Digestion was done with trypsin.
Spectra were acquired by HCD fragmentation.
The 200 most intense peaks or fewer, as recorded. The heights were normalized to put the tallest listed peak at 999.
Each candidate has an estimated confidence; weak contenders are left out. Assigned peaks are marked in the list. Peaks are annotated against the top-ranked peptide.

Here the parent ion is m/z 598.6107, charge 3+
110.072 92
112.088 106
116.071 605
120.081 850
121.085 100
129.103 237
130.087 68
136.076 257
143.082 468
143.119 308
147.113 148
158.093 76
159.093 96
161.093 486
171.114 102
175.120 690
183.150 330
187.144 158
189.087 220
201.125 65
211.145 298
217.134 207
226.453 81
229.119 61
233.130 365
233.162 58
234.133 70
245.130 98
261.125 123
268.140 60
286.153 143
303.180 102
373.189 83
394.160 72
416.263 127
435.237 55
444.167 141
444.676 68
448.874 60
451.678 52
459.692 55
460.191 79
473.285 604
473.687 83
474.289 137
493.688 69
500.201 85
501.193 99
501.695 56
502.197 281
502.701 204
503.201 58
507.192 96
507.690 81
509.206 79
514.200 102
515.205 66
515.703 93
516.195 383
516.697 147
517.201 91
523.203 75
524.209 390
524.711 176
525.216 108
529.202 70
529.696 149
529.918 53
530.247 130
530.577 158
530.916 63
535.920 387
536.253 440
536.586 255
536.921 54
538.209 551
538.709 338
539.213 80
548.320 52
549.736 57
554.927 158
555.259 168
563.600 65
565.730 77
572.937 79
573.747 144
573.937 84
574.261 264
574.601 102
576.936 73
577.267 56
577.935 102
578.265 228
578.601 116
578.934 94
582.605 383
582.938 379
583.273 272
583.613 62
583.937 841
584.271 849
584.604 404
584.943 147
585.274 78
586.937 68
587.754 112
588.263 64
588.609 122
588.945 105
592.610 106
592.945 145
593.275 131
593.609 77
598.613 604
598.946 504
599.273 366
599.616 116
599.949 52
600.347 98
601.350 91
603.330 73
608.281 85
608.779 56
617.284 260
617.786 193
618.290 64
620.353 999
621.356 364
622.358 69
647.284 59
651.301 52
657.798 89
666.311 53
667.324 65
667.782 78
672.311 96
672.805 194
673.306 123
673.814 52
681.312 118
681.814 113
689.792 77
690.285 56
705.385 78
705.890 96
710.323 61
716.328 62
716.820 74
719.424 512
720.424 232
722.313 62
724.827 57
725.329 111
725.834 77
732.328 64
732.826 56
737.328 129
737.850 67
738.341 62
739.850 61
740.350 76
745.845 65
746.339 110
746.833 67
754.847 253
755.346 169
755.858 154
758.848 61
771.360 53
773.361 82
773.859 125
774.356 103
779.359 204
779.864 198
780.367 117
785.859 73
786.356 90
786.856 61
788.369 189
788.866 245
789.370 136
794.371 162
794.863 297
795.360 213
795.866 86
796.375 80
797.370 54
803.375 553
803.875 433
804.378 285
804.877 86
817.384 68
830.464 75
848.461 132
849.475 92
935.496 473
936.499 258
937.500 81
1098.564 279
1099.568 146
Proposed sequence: unknown